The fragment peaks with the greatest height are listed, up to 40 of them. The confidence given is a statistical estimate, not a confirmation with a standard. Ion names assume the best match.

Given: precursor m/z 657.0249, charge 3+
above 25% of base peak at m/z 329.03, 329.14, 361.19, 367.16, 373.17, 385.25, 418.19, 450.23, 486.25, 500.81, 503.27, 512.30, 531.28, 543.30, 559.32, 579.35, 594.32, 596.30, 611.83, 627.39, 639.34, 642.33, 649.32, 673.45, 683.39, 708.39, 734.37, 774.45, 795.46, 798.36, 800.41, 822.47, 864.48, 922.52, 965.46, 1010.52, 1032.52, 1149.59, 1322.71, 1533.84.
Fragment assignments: y5 (579.35); y6 (708.39); y8 (922.52); b5 (418.19); b6 (531.28); y13-NH3 (1322.71); y15-H2O (1533.84); b4-H2O (329.14); b9-H2O (800.41)
Peptide call: SSTAALVTSGTATLETALFK (90%)
Modifications: none; Molecular formula: C86H145N21O31; Monoisotopic mass: 1968.0415 Da; Mass error: +5.7 ppm; Bond coverage: 5 of 19; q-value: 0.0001; Order not shown by the fragments: S1-A5, V7-A12, T13-L14, T16-K20

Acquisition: The biological material was derived from Flavobacterium johnsoniae. Peptides were produced with trypsin as the protease. Which instrument? timsTOF Pro.